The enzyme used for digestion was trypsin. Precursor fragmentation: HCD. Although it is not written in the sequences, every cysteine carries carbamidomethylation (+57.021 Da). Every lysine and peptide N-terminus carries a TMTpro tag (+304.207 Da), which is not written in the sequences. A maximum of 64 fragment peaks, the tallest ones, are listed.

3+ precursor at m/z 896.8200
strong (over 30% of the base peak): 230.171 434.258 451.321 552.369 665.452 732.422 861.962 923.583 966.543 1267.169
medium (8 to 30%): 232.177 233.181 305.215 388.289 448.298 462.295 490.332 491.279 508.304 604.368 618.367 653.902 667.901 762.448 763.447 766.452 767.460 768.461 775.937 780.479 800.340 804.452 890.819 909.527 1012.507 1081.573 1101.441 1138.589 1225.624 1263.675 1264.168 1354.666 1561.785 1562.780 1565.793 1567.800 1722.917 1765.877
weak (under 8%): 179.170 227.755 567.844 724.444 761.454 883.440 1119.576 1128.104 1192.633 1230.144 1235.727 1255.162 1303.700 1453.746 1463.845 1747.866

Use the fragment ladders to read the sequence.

A precursor at m/z 896.8200 with charge 3+ means a neutral mass of 2687.438 Da.

y ions read from the C-terminal end; the starting point is water plus a proton (19.018):
y1 451.321: +432.303 = K(+304.21)
y2 552.369: +101.048 = T
y3 665.452: +113.083 = L/I
y4 780.479: +115.027 = D
y5 909.527: +129.048 = E
y6 966.543: +57.016 = G
y7 1081.573: +115.030 = maybe D
y8 1138.589: +57.016 = G
y9 1225.624: +87.035 = S
y10 1354.666: +129.042 = E
y11 1453.746: +99.080 = V
y? 1765.877: +312.131 = an unassigned stretch
What is left from the last y ion to MH+: 922.57 = an unassigned stretch

b ladder as read from the N-terminus, with a proton (1.007) as the base:
b1 434.258: +433.251 = E with the terminal +304.21
b2 491.279: +57.021 = G
b3 923.583: +432.304 = K(+304.21)
b? 1235.727: +312.144 = an unassigned stretch
b? 1463.845: +228.118 = tentatively D + L/I, or E + V, order unknown
b? 1722.917: +259.072 = an unassigned stretch

Putting the steps together: EGK[gap 312.144]VESG[gap 115.030]GEDLTK. This is not a full sequence. Any L could be I.

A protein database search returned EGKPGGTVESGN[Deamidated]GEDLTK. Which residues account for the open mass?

312.144 = PGGT (calculated 312.143)
115.030 = N[Deamidated] (calculated 115.027)
Calculated mass 2687.444 Da; observed 2687.438 Da.

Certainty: 99%
Peak identities:
451.32: y1
552.37: y2
665.45: y3
780.48: y4
909.53: y5
966.54: y6
1081.57: y7
1138.59: y8
1225.62: y9
1354.67: y10
1453.75: y11
1765.88: y15
883.44: y15 2+
1128.10: y17 2+
434.26: b1
491.28: b2
923.58: b3
462.30: b3 2+
567.84: b6 2+
1235.73: b7
618.37: b7 2+
667.90: b8 2+
1463.85: b9
732.42: b9 2+
775.94: b10 2+
804.45: b11 2+
1722.92: b12
861.96: b12 2+
1012.51: b15 2+
1119.58: b17 2+
763.45: y4-NH3
1747.87: y15-H2O
890.82: parent-H2O 3+
490.33: internal GK
305.22: tag ion